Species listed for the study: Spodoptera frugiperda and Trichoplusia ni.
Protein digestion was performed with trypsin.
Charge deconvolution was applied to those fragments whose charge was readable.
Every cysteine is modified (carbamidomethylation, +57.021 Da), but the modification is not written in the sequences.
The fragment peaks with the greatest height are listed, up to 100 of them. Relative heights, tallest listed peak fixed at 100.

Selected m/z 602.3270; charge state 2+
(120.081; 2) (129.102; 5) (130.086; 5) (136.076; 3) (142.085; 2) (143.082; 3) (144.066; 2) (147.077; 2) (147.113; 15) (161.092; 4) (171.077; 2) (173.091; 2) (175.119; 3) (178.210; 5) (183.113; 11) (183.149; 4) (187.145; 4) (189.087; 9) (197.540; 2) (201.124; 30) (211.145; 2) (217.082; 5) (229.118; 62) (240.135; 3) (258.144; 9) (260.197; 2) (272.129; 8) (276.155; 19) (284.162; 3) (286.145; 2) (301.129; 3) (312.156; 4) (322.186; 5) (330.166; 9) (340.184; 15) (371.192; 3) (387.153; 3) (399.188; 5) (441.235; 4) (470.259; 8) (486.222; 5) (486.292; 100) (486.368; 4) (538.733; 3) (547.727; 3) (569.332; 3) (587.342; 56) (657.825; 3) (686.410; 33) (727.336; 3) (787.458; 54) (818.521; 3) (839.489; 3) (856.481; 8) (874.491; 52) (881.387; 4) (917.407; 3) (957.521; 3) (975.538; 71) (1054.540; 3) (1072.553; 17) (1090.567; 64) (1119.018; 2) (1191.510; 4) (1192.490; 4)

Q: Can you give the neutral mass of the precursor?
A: That works out to 1202.639 Da: (m/z − 1.00728) × 2.

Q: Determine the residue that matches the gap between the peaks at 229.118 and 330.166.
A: Gap: 101.048 | Match: threonine (T) | Residue mass: 101.048

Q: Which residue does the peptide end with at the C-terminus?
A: Lysine, written K.

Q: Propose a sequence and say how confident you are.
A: IDTSTVTPIEK (confidence 99%)

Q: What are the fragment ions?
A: {"147.113": "y1", "276.155": "y2", "486.292": "y4", "587.342": "y5", "686.410": "y6", "787.458": "y7", "874.491": "y8", "975.538": "y9", "1090.567": "y10", "229.118": "b2", "330.166": "b3", "129.102": "y1-H2O", "130.086": "y1-NH3", "258.144": "y2-H2O", "569.332": "y5-H2O", "856.481": "y8-H2O", "957.521": "y9-H2O", "1072.553": "y10-H2O", "312.156": "b3-H2O", "399.188": "b4-H2O", "201.124": "a2", "161.092": "internal-TS-CO", "171.077": "internal-TS-H2O", "183.149": "internal-PI-CO", "189.087": "internal-TS", "211.145": "internal-PI", "217.082": "internal-DT", "340.184": "internal-PIE", "441.235": "internal-TPIE"}